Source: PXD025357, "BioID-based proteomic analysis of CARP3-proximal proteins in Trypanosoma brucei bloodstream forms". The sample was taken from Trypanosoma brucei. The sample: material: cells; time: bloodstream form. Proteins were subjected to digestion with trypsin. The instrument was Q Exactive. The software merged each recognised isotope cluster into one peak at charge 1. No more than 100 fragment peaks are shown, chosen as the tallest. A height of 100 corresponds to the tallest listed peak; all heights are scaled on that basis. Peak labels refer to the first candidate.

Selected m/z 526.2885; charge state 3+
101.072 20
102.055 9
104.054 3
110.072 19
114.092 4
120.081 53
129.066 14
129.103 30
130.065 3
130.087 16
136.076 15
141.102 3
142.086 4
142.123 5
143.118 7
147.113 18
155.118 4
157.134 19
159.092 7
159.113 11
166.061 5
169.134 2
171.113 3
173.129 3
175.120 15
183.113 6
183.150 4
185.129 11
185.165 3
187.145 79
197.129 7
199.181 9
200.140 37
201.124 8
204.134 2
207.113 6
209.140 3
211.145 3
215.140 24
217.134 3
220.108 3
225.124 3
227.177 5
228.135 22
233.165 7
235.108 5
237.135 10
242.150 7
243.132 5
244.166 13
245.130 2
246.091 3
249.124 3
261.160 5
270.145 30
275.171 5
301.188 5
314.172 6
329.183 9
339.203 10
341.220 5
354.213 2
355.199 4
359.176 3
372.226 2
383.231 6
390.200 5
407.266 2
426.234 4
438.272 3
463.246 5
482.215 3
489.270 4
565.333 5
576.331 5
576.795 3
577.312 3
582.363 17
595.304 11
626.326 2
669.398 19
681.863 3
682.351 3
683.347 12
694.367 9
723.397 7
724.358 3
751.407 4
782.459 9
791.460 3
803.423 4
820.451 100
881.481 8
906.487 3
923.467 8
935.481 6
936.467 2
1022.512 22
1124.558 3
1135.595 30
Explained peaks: 175.120 y1 +R, 463.246 y3 +C(cam)K, 576.331 y4 +L, 723.397 y5 +F, 820.451 y6 +P, 935.481 y7 +D, 1022.512 y8 +S, 1135.595 y9 +L, 681.863 y11^2 +NI, 215.140 b2 +TI, 329.183 b3 +N, 803.423 y6-17, 197.129 b2-18, 187.145 a2, 301.188 a3, 341.220 int INI, 120.081 imm. F
Peptide candidates:
1) TINILSDPFLC(cam)KR, very high
PTMs: carbamidomethylation on C11; Molecular formula: C70H117N19O20S; Monoisotopic mass: 1575.8443 Da; Mass error: -0.4 ppm; Explained intensity: 38%; Bonds covered: 10 of 12; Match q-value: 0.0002; Protein match: Mitogen-activated protein kinase, putative (Tb08.10J17.560, Q580Z7); Location: 62-74; Taxon: Trypanosoma brucei; Measured neutral mass: 1575.844 Da